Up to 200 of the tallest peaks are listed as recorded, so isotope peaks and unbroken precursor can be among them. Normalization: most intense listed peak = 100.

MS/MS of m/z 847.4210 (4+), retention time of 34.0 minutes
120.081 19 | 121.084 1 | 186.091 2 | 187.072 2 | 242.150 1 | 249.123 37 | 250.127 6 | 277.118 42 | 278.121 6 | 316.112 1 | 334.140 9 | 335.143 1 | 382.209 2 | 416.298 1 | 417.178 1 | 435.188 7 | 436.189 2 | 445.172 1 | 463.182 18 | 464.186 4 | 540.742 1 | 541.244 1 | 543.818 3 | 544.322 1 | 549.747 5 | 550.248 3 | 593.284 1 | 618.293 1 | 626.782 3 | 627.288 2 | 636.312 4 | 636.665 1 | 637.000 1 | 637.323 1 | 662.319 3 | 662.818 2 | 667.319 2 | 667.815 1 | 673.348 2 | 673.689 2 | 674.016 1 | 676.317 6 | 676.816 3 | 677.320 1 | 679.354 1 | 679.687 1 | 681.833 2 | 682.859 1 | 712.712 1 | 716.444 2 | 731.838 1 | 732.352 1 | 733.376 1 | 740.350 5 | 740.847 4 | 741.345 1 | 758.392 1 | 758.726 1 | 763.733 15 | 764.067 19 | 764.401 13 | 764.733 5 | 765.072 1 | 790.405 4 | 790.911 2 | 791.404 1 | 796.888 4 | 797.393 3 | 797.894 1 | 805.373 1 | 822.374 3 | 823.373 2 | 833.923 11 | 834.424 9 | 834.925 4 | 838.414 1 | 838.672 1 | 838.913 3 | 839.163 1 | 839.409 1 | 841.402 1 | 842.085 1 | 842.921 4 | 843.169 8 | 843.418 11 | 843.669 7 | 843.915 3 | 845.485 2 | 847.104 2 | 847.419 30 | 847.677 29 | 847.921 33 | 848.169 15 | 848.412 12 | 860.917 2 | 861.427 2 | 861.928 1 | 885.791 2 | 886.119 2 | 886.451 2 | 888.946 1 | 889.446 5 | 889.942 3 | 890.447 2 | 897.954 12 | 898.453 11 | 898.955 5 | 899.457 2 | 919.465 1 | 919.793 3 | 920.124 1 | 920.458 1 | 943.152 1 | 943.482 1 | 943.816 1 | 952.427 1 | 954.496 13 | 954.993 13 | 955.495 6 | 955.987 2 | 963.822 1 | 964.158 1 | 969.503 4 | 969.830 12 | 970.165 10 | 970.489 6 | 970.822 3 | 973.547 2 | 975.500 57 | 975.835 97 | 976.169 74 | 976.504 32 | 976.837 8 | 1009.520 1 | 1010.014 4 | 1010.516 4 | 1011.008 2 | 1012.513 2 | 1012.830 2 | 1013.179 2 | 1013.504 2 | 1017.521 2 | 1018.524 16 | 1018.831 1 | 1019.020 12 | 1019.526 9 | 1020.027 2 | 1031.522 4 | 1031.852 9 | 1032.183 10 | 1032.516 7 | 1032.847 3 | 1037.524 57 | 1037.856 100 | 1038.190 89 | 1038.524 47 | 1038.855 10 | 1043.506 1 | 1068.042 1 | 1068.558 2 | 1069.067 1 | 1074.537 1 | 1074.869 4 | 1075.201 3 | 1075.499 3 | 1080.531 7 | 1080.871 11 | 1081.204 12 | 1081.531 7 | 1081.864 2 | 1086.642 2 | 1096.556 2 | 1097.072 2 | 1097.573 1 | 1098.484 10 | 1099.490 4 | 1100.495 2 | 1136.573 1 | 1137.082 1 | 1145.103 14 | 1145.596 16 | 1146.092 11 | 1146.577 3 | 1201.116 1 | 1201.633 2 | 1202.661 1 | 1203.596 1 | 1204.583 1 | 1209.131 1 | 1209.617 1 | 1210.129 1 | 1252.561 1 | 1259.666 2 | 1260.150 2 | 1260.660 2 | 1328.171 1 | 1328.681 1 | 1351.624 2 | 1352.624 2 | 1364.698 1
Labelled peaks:
* 416.298 = y3
* 716.444 = y6
* 845.485 = y7
* 973.547 = y8
* 1086.642 = y9
* 543.818 = y9^2
* 1364.698 = y11
* 682.859 = y11^2
* 733.376 = y12^2
* 790.405 = y13^2
* 833.923 = y14^2
* 897.954 = y15^2
* 954.496 = y16^2
* 636.665 = y16^3
* 1018.524 = y17^2
* 679.354 = y17^3
* 1068.042 = y18^2
* 1096.556 = y19^2
* 1145.103 = y20^2
* 763.733 = y20^3
* 1209.131 = y21^2
* 1259.666 = y22^2
* 1328.171 = y23^2
* 885.791 = y23^3
* 919.465 = y24^3
* 943.152 = y25^3
* 975.500 = y26^3
* 1037.524 = y28^3
* 1080.531 = y29^3
* 277.118 = b2
* 334.140 = b3
* 463.182 = b4
* 435.188 = b8^2
* 1098.484 = b10
* 549.747 = b10^2
* 1252.561 = b12
* 626.782 = b12^2
* 1351.624 = b13
* 676.317 = b13^2
* 740.350 = b14^2
* 796.888 = b15^2
* 860.917 = b16^2
* 888.946 = y15-H2O^2
* 889.446 = y15-NH3^2
* 1009.520 = y17-H2O^2
* 1010.014 = y17-NH3^2
* 1136.573 = y20-NH3^2
* 445.172 = b4-H2O
* 952.427 = b9-H2O
* 540.742 = b10-H2O^2
* 667.319 = b13-H2O^2
* 731.838 = b14-NH3^2
* 249.123 = a2
* 842.921 = precursor-H2O^4
* 843.169 = precursor-NH3^4
* 847.419 = precursor^4
* 187.072 = internal-EG
* 242.150 = internal-QL
* 316.112 = internal-EGE
* 382.209 = internal-QPGV
* 636.312 = internal-PATHTQ
* 120.081 = imm(F)
* 121.084 = imm(F) iso1
* 250.127 = a2 iso1
* 278.121 = b2 iso1
* 335.143 = b3 iso1
* 464.186 = b4 iso1
* 541.244 = b10-H2O^2 iso1
* 544.322 = y9^2 iso1
* 550.248 = b10^2 iso1
* 627.288 = b12^2 iso1
* 637.000 = y16^3 iso1
* 667.815 = b13-H2O^2 iso1
* 676.816 = b13^2 iso1
* 677.320 = b13^2 iso2
* 679.687 = y17^3 iso1
* 740.847 = b14^2 iso1
* 741.345 = b14^2 iso2
* 764.067 = y20^3 iso1
* 764.401 = y20^3 iso2
* 764.733 = y20^3 iso3
* 790.911 = y13^2 iso1
* 797.393 = b15^2 iso1
* 797.894 = b15^2 iso2
* 834.424 = y14^2 iso1
* 834.925 = y14^2 iso2
* 843.418 = precursor-NH3^4 iso1
* 843.669 = precursor-NH3^4 iso2
* 843.915 = precursor-NH3^4 iso3
* 847.677 = precursor^4 iso1
* 847.921 = precursor^4 iso2
* 848.169 = precursor^4 iso3
* 886.119 = y23^3 iso1
* 886.451 = y23^3 iso2
* 889.942 = y15-NH3^2 iso1
* 890.447 = y15-NH3^2 iso2
* 898.453 = y15^2 iso1
* 898.955 = y15^2 iso2
* 899.457 = y15^2 iso3
* 919.793 = y24^3 iso1
* 920.124 = y24^3 iso2
* 920.458 = y24^3 iso3
* 943.482 = y25^3 iso1
* 943.816 = y25^3 iso2
* 954.993 = y16^2 iso1
* 955.495 = y16^2 iso2
* 975.835 = y26^3 iso1
* 976.169 = y26^3 iso2
* 976.504 = y26^3 iso3
* 1010.516 = y17-NH3^2 iso1
* 1019.020 = y17^2 iso1
* 1019.526 = y17^2 iso2
* 1020.027 = y17^2 iso3
* 1037.856 = y28^3 iso1
* 1038.190 = y28^3 iso2
* 1038.524 = y28^3 iso3
* 1080.871 = y29^3 iso1
* 1081.204 = y29^3 iso2
* 1081.531 = y29^3 iso3
* 1099.490 = b10 iso1
* 1100.495 = b10 iso2
* 1137.082 = y20-NH3^2 iso1
* 1145.596 = y20^2 iso1
* 1146.092 = y20^2 iso2
* 1328.681 = y23^2 iso1
* 1352.624 = b13 iso1
Likeliest peptide: FEGEPATHTQPGVQLQSNTYDLQESNVRLK
Confidence: firm, 99%
Mods: none
Chemical formula: C146H228N42O51
Bonds covered: 24 of 29
Order not fixed by the main ion series: Y20-D21, S25-V27, R28-K30

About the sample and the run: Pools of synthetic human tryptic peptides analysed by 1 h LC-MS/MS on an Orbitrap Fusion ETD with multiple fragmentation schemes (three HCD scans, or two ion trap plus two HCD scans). Sample details: run type: standard. Precursor fragmentation: HCD. Sample: chemically synthesised peptides.